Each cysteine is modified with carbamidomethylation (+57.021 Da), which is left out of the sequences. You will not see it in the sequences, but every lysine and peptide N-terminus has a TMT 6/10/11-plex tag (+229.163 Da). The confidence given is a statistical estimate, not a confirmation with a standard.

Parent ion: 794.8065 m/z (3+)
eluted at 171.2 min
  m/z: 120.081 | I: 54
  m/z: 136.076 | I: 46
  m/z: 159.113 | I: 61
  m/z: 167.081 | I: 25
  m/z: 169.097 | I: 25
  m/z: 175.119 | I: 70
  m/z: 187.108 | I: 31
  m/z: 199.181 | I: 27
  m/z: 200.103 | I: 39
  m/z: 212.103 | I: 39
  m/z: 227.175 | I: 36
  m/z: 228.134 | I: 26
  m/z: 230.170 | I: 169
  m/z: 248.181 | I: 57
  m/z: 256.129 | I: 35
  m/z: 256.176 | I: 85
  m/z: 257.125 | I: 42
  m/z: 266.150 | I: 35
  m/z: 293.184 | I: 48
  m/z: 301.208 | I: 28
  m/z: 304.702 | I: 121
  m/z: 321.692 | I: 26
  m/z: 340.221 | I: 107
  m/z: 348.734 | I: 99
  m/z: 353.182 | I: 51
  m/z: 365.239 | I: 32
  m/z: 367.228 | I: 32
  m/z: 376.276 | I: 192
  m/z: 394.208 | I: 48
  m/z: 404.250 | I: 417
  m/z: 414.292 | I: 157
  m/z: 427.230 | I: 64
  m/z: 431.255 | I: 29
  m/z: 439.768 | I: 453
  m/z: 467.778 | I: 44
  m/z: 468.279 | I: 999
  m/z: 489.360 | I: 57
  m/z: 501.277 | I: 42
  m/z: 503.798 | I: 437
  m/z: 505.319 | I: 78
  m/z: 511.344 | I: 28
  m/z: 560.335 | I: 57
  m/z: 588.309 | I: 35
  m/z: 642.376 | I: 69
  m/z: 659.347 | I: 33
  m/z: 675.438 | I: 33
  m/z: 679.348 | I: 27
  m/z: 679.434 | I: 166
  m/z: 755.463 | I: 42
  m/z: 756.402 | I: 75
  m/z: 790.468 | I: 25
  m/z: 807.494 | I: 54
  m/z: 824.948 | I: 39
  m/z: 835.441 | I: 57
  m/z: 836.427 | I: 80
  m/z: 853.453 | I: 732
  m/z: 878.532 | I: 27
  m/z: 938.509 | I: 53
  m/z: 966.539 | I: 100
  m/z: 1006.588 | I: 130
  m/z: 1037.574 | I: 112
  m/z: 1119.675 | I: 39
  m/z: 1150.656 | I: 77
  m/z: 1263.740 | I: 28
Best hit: ALPPAQAGALLLALPPASPSAAR (99%)
Mods: only the fixed ones | Molecular formula: C106[13C]4H185N28[15N]O29 | Matched intensity: 39% | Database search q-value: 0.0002 | From protein: Immunity-related GTPase family Q protein (IRGQ, Q8WZA9) | Neutral mass: 2381.398 Da | Order not shown by the fragments: P4-A5, G8-A9, P19-A22
Peak labels:
  m/z: 120.081 | I: 54 (?)
  m/z: 136.076 | I: 46 (?)
  m/z: 159.113 | I: 61 (?)
  m/z: 167.081 | I: 25 (?)
  m/z: 169.097 | I: 25 (?)
  m/z: 175.119 | I: 70 (y1)
  m/z: 187.108 | I: 31 (?)
  m/z: 199.181 | I: 27 (?)
  m/z: 200.103 | I: 39 (AGA internal)
  m/z: 212.103 | I: 39 (?)
  m/z: 227.175 | I: 36 (?)
  m/z: 228.134 | I: 26 (?)
  m/z: 230.170 | I: 169 (whole tag)
  m/z: 248.181 | I: 57 (?)
  m/z: 256.129 | I: 35 (PAS internal)
  m/z: 256.176 | I: 85 (?)
  m/z: 257.125 | I: 42 (QAG internal)
  m/z: 266.150 | I: 35 (PPA internal)
  m/z: 293.184 | I: 48 (?)
  m/z: 301.208 | I: 28 (b1)
  m/z: 304.702 | I: 121 (?)
  m/z: 321.692 | I: 26 (?)
  m/z: 340.221 | I: 107 (?)
  m/z: 348.734 | I: 99 (?)
  m/z: 353.182 | I: 51 (PPAS internal)
  m/z: 365.239 | I: 32 (?)
  m/z: 367.228 | I: 32 (?)
  m/z: 376.276 | I: 192 (?)
  m/z: 394.208 | I: 48 (PPAQ internal)
  m/z: 404.250 | I: 417 (?)
  m/z: 414.292 | I: 157 (b2)
  m/z: 427.230 | I: 64 (y9++)
  m/z: 431.255 | I: 29 (?)
  m/z: 439.768 | I: 453 (?)
  m/z: 467.778 | I: 44 (?)
  m/z: 468.279 | I: 999 (?)
  m/z: 489.360 | I: 57 (?)
  m/z: 501.277 | I: 42 (y5)
  m/z: 503.798 | I: 437 (?)
  m/z: 505.319 | I: 78 (?)
  m/z: 511.344 | I: 28 (b3)
  m/z: 560.335 | I: 57 (?)
  m/z: 588.309 | I: 35 (y6)
  m/z: 642.376 | I: 69 (?)
  m/z: 659.347 | I: 33 (y7)
  m/z: 675.438 | I: 33 (?)
  m/z: 679.348 | I: 27 (?)
  m/z: 679.434 | I: 166 (b5)
  m/z: 755.463 | I: 42 (?)
  m/z: 756.402 | I: 75 (y8)
  m/z: 790.468 | I: 25 (b6-NH3)
  m/z: 807.494 | I: 54 (b6)
  m/z: 824.948 | I: 39 (?)
  m/z: 835.441 | I: 57 (y9-H2O)
  m/z: 836.427 | I: 80 (y9-NH3)
  m/z: 853.453 | I: 732 (y9)
  m/z: 878.532 | I: 27 (b7)
  m/z: 938.509 | I: 53 (?)
  m/z: 966.539 | I: 100 (y10)
  m/z: 1006.588 | I: 130 (b9)
  m/z: 1037.574 | I: 112 (y11)
  m/z: 1119.675 | I: 39 (b10)
  m/z: 1150.656 | I: 77 (y12)
  m/z: 1263.740 | I: 28 (y13)

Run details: Organism of origin: Homo sapiens. Conditions of this sample: material: lung tissue; clinical group: never-smoker lung adenocarcinoma without EGFR or ALK alteration; extract: tryptic peptides, high-pH reversed-phase fraction, global proteome; fraction: 24. Digested with trypsin. Spectra from Q Exactive, fragmentation method HCD.